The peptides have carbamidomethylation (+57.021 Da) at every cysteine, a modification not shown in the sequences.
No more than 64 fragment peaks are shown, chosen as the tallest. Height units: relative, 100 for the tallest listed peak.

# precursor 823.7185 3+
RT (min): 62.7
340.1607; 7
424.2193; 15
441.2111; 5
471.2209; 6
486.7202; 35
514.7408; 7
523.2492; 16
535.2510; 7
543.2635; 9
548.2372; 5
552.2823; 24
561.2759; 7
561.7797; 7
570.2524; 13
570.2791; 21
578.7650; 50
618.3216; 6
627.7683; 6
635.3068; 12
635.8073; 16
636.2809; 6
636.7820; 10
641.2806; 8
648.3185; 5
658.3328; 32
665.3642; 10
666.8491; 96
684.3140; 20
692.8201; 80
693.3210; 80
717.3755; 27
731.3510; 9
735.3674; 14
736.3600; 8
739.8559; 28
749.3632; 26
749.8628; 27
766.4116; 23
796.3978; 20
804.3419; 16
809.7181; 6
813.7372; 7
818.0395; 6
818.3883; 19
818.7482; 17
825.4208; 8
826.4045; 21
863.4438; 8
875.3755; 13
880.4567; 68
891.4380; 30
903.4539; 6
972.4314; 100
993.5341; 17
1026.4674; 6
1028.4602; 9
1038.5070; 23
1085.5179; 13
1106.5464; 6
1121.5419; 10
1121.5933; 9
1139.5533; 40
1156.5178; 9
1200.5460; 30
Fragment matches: y8+ (972.4314); b12++ isotope (693.3210); b12++ (692.8201); b10++ (578.7650); y8++ (486.7202); y10+ (1200.5460); b13++ isotope (749.8628); b13++ (749.3632); b12-NH3++ (684.3140); y6+ (804.3419); b11++ isotope (635.8073); y7+ (875.3755); b10-NH3++ (570.2524); y9+ (1085.5179); b11++ (635.3068); b9+ (1028.4602); y9++ (543.2635); b10+ (1156.5178); y5+ (641.2806); b9++ (514.7408); int NQLD (471.2209); parent-NH3+++ (818.0395); y11-H2O++ (648.3185); int PAYES (548.2372)
Interpretation: LPSAHTCFNQLDLPAYESYDK
Conf.: 0.90
Calculated mass: 2468.1318 Da; Precursor error: +0.7 ppm; Intensity explained: 46%; Bonds covered: 8 of 20; Precursor neutral mass: 2468.134 Da; Order not shown by the fragments: L1-N9, E17-K21

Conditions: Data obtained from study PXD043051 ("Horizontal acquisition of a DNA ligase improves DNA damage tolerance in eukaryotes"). Organism of origin: Adineta vaga. Proteins were digested with trypsin. Measurements were performed with timsTOF Pro as the instrument.